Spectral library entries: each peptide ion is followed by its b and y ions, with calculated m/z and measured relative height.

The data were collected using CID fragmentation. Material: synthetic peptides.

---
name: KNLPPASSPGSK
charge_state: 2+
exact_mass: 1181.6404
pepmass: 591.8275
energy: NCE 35
m_z: [243.145, 311.190, 356.229, 388.219, 414.217, 453.282, 475.251, 527.780, 562.283, 621.372, 708.404, 730.373, 795.436, 827.426, 940.510, 1036.542, 1054.553]
h: [40, 20, 160, 90, 170, 20, 40, 30, 40, 20, 20, 120, 50, 999, 170, 30, 290]
annotation: ["b2", "b6(2+)", "b3", "y4", "y9(2+)", "b4", "y5", "y11(2+)", "y6", "b6", "b7", "y8", "b8", "y9", "y10", "b11", "y11"]

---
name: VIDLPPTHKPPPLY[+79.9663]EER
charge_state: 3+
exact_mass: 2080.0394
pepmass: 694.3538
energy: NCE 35
m_z: [213.160, 304.162, 328.187, 433.204, 441.271, 443.689, 492.215, 538.324, 540.742, 549.819, 598.345, 646.872, 673.319, 676.234, 703.414, 723.842, 772.369, 789.318, 820.895, 877.437, 886.371, 889.450, 934.951, 953.971, 983.423, 991.493, 1001.578, 1080.476]
h: [20, 20, 150, 10, 40, 10, 10, 10, 110, 10, 30, 10, 60, 120, 10, 20, 160, 20, 999, 110, 70, 70, 509, 20, 30, 20, 40, 50]
annotation: ["b2", "y2", "b3", "y3", "b4", "y6(2+)", "y7(2+)", "b5", "y8(2+)", "b10(2+)", "b11(2+)", "b12(2+)", "y10(2+)", "y4", "b13(2+)", "y11(2+)", "y12(2+)", "y5", "y13(2+)", "y14(2+)", "y6", "b15(2+)", "y15(2+)", "b16(2+)", "y7", "y16(2+)", "b9", "y8"]

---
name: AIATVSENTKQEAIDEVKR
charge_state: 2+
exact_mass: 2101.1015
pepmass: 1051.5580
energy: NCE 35
m_z: [357.213, 402.282, 456.282, 508.275, 531.325, 543.314, 544.291, 608.338, 646.352, 658.862, 672.356, 715.884, 759.436, 780.405, 786.399, 823.921, 830.473, 850.921, 873.455, 887.447, 900.455, 923.979, 959.516, 1015.542, 1087.574, 1143.600, 1215.669, 1272.643, 1316.717, 1343.680, 1430.760, 1456.764, 1559.802, 1571.791, 1646.834, 1700.834, 1745.903, 1799.902, 1846.950, 1917.988, 1927.997]
h: [40, 100, 40, 10, 679, 40, 10, 30, 330, 10, 30, 50, 230, 50, 40, 380, 579, 30, 260, 90, 30, 509, 999, 180, 609, 170, 490, 250, 390, 70, 480, 130, 220, 500, 649, 40, 90, 80, 30, 20, 250]
annotation: ["b4", "y3", "b5", "b10(2+)", "y4", "b6", "y9(2+)", "y10(2+)", "y5", "y11(2+)", "b7", "y12(2+)", "y6", "y13(2+)", "b8", "y14(2+)", "y7", "b16(2+)", "y15(2+)", "b9", "b17(2+)", "y16(2+)", "y8", "b10", "y9", "b11", "y10", "b12", "y11", "b13", "y12", "b14", "y13", "b15", "y14", "b16", "y15", "b17", "y16", "y17", "b18"]

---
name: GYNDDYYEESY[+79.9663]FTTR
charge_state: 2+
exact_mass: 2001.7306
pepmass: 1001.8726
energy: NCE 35
m_z: [377.214, 450.162, 524.283, 556.718, 565.189, 638.250, 728.252, 767.312, 777.295, 834.809, 854.344, 891.316, 973.362, 983.387, 1020.358, 1112.430, 1149.401, 1236.433, 1275.493, 1438.556, 1479.462, 1553.583, 1626.531, 1668.610, 1727.578, 1828.626]
h: [60, 30, 240, 10, 70, 20, 180, 160, 30, 30, 480, 270, 60, 999, 110, 500, 110, 50, 799, 280, 140, 110, 60, 50, 50, 20]
annotation: ["y3", "b4", "y4", "y8(2+)", "b5", "y9(2+)", "b6", "y5", "y11(2+)", "y12(2+)", "y6", "b7", "y14(2+)", "y7", "b8", "y8", "b9", "b10", "y9", "y10", "b11", "y11", "b12", "y12", "b13", "b14"]

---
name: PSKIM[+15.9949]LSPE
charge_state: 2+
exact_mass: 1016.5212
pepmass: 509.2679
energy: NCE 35
m_z: [148.060, 185.092, 245.113, 313.187, 332.145, 387.215, 426.271, 435.741, 445.229, 460.742, 573.307, 592.265, 686.391, 705.349, 773.423, 833.444, 920.476]
h: [10, 50, 999, 60, 190, 20, 110, 100, 30, 30, 70, 30, 210, 20, 889, 50, 60]
annotation: ["y1", "b2", "y2", "b3", "y3", "b7(2+)", "b4", "b8(2+)", "y4", "y8(2+)", "b5", "y5", "b6", "y6", "b7", "y7", "y8"]

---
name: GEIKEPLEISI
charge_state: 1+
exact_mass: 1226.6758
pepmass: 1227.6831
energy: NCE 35
m_z: [428.250, 557.293, 654.346, 671.397, 767.430, 800.440, 896.472, 928.535, 1009.556, 1041.619, 1096.589]
h: [20, 210, 10, 340, 100, 70, 290, 130, 999, 370, 310]
annotation: ["b4", "b5", "b6", "y6", "b7", "y7", "b8", "y8", "b9", "y9", "b10"]

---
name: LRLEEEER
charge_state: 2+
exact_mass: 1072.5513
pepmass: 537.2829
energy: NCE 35
m_z: [175.119, 270.192, 281.627, 304.162, 383.277, 433.204, 450.227, 480.741, 512.319, 562.247, 641.362, 691.289, 770.404, 804.373, 899.447]
h: [160, 90, 20, 839, 20, 200, 20, 60, 190, 160, 290, 70, 999, 320, 310]
annotation: ["y1", "b2", "y4(2+)", "y2", "b3", "y3", "b7(2+)", "y7(2+)", "b4", "y4", "b5", "y5", "b6", "y6", "b7"]

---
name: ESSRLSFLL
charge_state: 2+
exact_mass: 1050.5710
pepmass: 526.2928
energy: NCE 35
m_z: [217.082, 245.186, 287.153, 304.114, 374.739, 392.254, 404.203, 418.255, 460.215, 460.745, 461.771, 479.286, 573.299, 592.370, 660.331, 748.472, 807.400, 835.504, 920.484, 922.536]
h: [20, 330, 10, 20, 10, 240, 60, 30, 40, 999, 60, 110, 90, 40, 160, 10, 280, 40, 260, 20]
annotation: ["b2", "y2", "b5(2+)", "b3", "y6(2+)", "y3", "b7(2+)", "y7(2+)", "b4", "b8(2+)", "y8(2+)", "y4", "b5", "y5", "b6", "y6", "b7", "y7", "b8", "y8"]

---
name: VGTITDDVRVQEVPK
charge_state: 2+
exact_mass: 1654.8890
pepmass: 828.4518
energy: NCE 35
m_z: [244.166, 258.145, 343.234, 371.229, 428.256, 472.277, 477.790, 479.254, 528.788, 535.304, 587.304, 592.817, 600.335, 643.341, 657.338, 699.404, 699.883, 702.330, 706.873, 750.407, 755.399, 778.918, 801.399, 855.505, 954.573, 957.500, 1056.568, 1069.600, 1184.627, 1285.675, 1313.670, 1412.738]
h: [150, 20, 120, 20, 10, 50, 20, 10, 20, 60, 60, 40, 50, 90, 230, 90, 110, 140, 60, 130, 150, 110, 539, 80, 310, 80, 70, 210, 140, 130, 320, 999]
annotation: ["y2", "b3", "y3", "b4", "y7(2+)", "y4", "y8(2+)", "b9(2+)", "b10(2+)", "y9(2+)", "b6", "y10(2+)", "y5", "y11(2+)", "b12(2+)", "y6", "y12(2+)", "b7", "b13(2+)", "y13(2+)", "b14(2+)", "y14(2+)", "b8", "y7", "y8", "b9", "b10", "y9", "y10", "y11", "b12", "b13"]

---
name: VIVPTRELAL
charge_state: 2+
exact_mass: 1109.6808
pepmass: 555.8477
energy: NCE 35
m_z: [203.139, 213.160, 312.228, 400.237, 449.771, 454.782, 490.300, 702.414, 795.472, 799.467, 898.536, 908.556, 979.594]
h: [30, 270, 230, 160, 320, 40, 340, 10, 10, 999, 300, 110, 60]
annotation: ["y2", "b2", "b3", "y7(2+)", "y8(2+)", "b8(2+)", "b9(2+)", "y6", "b7", "y7", "y8", "b8", "b9"]

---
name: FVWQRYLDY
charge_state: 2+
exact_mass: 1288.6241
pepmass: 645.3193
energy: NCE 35
m_z: [247.144, 297.108, 410.192, 433.223, 440.727, 497.269, 522.251, 554.782, 561.282, 573.255, 717.383, 729.357, 857.415, 880.446, 993.531, 1043.495, 1108.557]
h: [140, 340, 50, 70, 20, 90, 709, 999, 50, 90, 140, 170, 150, 140, 709, 480, 190]
annotation: ["b2", "y2", "y3", "b3", "b6(2+)", "b7(2+)", "y7(2+)", "b8(2+)", "b4", "y4", "b5", "y5", "y6", "b6", "b7", "y7", "b8"]

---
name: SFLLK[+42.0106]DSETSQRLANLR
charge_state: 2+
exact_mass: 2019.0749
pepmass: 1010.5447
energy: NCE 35
m_z: [348.192, 402.246, 461.276, 473.283, 479.283, 481.745, 529.807, 586.367, 594.328, 631.381, 637.844, 695.358, 717.865, 742.468, 746.408, 774.407, 780.410, 809.925, 833.440, 836.952, 866.947, 893.495, 923.489, 957.559, 962.483, 1058.607, 1063.531, 1150.563, 1187.649, 1274.681, 1389.708, 1434.722, 1547.806, 1618.844, 1732.886, 1845.970]
h: [40, 20, 20, 60, 20, 10, 60, 80, 10, 40, 999, 50, 20, 20, 40, 20, 20, 20, 20, 40, 20, 60, 20, 40, 50, 80, 10, 10, 10, 80, 20, 60, 20, 40, 30, 60]
annotation: ["b3", "y3", "b4", "y4", "y8(2+)", "b8(2+)", "y9(2+)", "y5", "y10(2+)", "b5", "y11(2+)", "y12(2+)", "b12(2+)", "y6", "b6", "b13(2+)", "y13(2+)", "b14(2+)", "b7", "y14(2+)", "b15(2+)", "y15(2+)", "b16(2+)", "y8", "b8", "y9", "b9", "b10", "y10", "y11", "y12", "b12", "b13", "b14", "b15", "b16"]

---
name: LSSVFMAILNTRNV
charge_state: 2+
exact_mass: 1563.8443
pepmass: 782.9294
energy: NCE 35
m_z: [232.129, 387.224, 388.230, 415.248, 489.278, 516.287, 534.292, 589.821, 603.321, 639.355, 665.333, 667.368, 682.871, 716.405, 724.390, 726.387, 736.370, 829.489, 849.454, 900.526, 962.538, 1031.567, 1076.581, 1177.629, 1178.635, 1333.730, 1364.735]
h: [50, 30, 140, 10, 320, 40, 80, 50, 989, 20, 300, 480, 130, 879, 999, 90, 190, 370, 320, 330, 350, 210, 220, 140, 290, 619, 10]
annotation: ["y2", "b4", "y3", "y7(2+)", "y4", "y9(2+)", "b5", "y10(2+)", "y5", "y11(2+)", "b6", "b12(2+)", "y12(2+)", "y6", "b13(2+)", "y13(2+)", "b7", "y7", "b8", "y8", "b9", "y9", "b10", "b11", "y10", "b12", "y12"]